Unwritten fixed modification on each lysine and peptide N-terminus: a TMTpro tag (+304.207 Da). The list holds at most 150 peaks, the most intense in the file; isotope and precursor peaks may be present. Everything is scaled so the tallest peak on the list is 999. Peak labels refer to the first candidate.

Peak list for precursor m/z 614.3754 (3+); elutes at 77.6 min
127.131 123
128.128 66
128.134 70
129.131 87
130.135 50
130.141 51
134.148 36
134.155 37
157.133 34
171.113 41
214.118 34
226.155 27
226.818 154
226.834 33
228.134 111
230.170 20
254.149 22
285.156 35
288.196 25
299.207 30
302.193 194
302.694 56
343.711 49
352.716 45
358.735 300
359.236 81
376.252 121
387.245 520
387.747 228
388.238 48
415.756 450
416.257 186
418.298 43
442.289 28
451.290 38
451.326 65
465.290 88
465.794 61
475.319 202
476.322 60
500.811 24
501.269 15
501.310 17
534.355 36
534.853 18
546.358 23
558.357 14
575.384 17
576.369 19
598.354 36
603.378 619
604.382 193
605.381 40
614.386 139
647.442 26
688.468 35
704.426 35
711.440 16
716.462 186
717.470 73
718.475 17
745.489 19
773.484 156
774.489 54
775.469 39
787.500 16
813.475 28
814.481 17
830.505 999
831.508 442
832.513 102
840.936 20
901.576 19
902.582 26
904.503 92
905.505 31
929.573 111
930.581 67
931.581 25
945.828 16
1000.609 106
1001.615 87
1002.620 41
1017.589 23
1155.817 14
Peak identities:
y2+: 598.354
y3+: 711.440
b1+: 418.298
b2+: 475.319
b3+: 576.369
b4+: 704.426
b5+: 775.469
b6+: 904.503
b7+: 1017.589
y2-CH4SO+: 534.355
y3-CH4SO+: 647.442
b3-H2O+: 558.357
reporter: 127.131
reporter: 128.128
reporter: 128.134
reporter: 129.131
reporter: 130.135
reporter: 130.141
reporter: 134.148
reporter: 134.155
b2+ 13C: 476.322
b6+ 13C: 905.505
Call: IGTQAELLIM[+15.9949]K
Confidence in the match: fairly confident
Not ruled out: none close
Elemental formula: C70[13C]14H147N15[15N]4O23S
Matched intensity: 15%
Bond coverage: 9 of 10
From protein: Cation efflux system protein, AcrB/AcrD/AcrF family protein (Bd2226, Q6ML00)
Organism: Bdellovibrio bacteriovorus
Precursor neutral mass: 1840.104 Da
Residues whose order the peaks leave open: M10-K11

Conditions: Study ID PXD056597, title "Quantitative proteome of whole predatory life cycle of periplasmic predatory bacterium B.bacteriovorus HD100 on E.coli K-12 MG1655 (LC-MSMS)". Derived from Bdellovibrio bacteriovorus HD100. Recorded for this sample: strain: HD100 and K-12 MG1655; material: cell pellet; genotype: wild type; medium: Ca/HEPES buffer. Proteins were proteolysed with trypsin. MS used: Orbitrap Fusion Lumos.